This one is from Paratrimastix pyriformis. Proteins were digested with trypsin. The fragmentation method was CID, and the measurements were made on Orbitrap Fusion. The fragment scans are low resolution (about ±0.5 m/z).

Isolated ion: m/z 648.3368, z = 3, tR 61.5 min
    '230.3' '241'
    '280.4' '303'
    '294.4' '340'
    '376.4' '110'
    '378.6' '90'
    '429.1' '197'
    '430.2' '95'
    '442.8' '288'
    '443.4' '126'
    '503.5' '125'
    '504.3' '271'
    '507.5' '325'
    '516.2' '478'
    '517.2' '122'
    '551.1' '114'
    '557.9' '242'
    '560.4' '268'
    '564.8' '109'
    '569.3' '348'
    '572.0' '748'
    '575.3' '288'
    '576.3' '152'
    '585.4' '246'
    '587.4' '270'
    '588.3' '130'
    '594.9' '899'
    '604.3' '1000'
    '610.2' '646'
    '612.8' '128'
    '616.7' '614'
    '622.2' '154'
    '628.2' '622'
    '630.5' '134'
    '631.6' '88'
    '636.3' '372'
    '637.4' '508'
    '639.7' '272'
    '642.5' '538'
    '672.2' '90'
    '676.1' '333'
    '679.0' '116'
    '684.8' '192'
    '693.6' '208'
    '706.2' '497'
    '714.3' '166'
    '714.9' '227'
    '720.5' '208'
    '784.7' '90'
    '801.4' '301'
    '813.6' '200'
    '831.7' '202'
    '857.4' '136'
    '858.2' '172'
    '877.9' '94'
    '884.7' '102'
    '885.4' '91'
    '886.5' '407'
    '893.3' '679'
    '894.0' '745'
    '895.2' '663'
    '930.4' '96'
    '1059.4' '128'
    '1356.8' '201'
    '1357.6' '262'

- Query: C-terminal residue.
  The residue is aspartate (D).

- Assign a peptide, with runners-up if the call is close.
  [TMT6plex]-K[TMT6plex]PAEEEERPPGMD
How sure: firm, 99%

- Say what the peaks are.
  b12³⁺	604.3
y10²⁺	594.9
b6²⁺	572.0
prec-H2O³⁺	642.5
y5	516.2
b7²⁺	636.3
b1²⁺	294.4
b5²⁺	507.5
y7	801.4
b4²⁺	442.8
b1	587.4
b8²⁺	714.3
y11²⁺	630.5
b1 13C	588.3
y9	1059.4
y5 13C	517.2
y12²⁺	679.0
b4	884.7
y8	930.4
y6	672.2
b3²⁺	378.6

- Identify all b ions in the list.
  b1, b3, b4, b5, b6, b7, b8 and b12.

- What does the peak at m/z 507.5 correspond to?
  The peak at m/z 507.5 is assigned to b5²⁺, which represents the first 5 residues (KPAEE), charge 2+.

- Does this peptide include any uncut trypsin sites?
  No, none.